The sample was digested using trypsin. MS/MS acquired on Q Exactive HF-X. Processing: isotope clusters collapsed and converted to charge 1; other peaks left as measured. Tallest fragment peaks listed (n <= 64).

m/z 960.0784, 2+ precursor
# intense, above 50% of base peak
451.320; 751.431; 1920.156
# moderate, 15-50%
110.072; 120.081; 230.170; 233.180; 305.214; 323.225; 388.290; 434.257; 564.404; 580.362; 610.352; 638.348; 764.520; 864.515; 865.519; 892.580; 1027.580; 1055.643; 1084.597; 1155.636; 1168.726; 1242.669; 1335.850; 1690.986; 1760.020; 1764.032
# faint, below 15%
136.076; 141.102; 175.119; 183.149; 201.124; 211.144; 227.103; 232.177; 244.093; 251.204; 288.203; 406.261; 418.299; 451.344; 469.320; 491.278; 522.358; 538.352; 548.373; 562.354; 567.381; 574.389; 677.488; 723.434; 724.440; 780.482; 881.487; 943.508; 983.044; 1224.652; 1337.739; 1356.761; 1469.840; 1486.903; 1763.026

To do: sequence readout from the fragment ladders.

The precursor appears at m/z 960.0784 with charge 2+; its neutral mass is 1918.142 Da.

y series, C-terminal residue first, counted from water plus a proton (19.018):
y1 451.320: +432.302 = K(+304.21)
y2 564.404: +113.084 = L/I
y3 677.488: +113.084 = L/I
y4 764.520: +87.032 = S
y? 892.580: +128.060 = maybe Q, or A + G; order not shown
y? 1055.643: +163.063 = Y
y? 1168.726: +113.083 = L/I
Step from the last y ion to MH+: 750.42 = an unresolved gap

b series from the N-terminal end, starting value H+ (1.007):
b1 434.257: +433.250 = E with the terminal +304.21
b2 491.278: +57.021 = G
b3 638.348: +147.070 = F
b4 751.431: +113.083 = L/I
b5 864.515: +113.084 = L/I
b6 1027.580: +163.065 = Y
b7 1084.597: +57.017 = G
b8 1155.636: +71.039 = A
b9 1242.669: +87.033 = S
What is left from the last b ion to MH+ less water: 658.47 = an unresolved gap

For the matched peptide, [TMTpro]-EGFILYGASILK[TMTpro], the calculated mass is 1918.142 Da. Caveat: nothing in these steps tells L from I.

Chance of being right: 99%
Peak identities: Imm-F (120.08), Imm-Y (136.08), internal-SI (201.12), tag ion (305.21), a1 (406.26), b1 (434.26), y1 (451.32), b2 (491.28), y2 (564.40), a3 (610.35), b3 (638.35), y3 (677.49), a4 (723.43), b4 (751.43), y4 (764.52), b5 (864.52), b5 M+1 (865.52), y6 (892.58), b6 (1027.58), y7 (1055.64), b7 (1084.60), b8 (1155.64), y8 (1168.73), b9-H2O (1224.65), b9 (1242.67), b10-H2O (1337.74)